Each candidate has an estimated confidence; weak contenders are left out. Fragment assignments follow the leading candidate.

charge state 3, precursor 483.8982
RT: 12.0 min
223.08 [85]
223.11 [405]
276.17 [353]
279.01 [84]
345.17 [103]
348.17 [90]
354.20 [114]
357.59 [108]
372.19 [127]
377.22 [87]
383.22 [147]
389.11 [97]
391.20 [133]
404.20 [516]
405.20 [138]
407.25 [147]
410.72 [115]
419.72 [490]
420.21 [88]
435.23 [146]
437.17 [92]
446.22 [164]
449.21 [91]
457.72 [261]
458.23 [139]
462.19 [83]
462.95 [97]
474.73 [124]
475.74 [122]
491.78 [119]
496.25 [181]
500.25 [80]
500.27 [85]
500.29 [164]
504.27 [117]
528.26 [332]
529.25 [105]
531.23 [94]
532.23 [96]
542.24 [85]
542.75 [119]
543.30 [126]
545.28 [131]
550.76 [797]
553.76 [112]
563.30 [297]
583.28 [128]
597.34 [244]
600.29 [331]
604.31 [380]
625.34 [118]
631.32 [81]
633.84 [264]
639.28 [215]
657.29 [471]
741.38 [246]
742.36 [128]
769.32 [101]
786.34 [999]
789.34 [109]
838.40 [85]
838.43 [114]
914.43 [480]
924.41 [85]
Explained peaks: y2 +TR 276.17; y3 +D 391.20; y4 +H 528.26; y5 +E 657.29; y6 +E 786.34; y7 +K 914.43; y7^2+ 457.72; y8^2+ +W 550.76; y9^2+ +V 600.29; y5-H2O 639.28; y6-NH3 769.32; y7-NH3^2+ 449.21; y8-NH3^2+ 542.24; a2 223.11; internal-VWKE 543.30
Proposed sequence: SYVWKEEHDTR (prob. 99%)
Mods: none | Formula: C64H92N18O21 | Precursor mass error: +3.0 ppm | Matched intensity: 42% | Bonds covered: 8 of 10 | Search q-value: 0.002 | Residues the ladder does not order: S1-Y2, T10-R11

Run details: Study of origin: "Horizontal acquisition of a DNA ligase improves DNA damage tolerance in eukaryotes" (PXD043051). Sample organism: Adineta vaga. Experimental condition: material: whole animal soluble protein extract. Peptides were generated by digestion with trypsin. The peptides were measured on timsTOF Pro.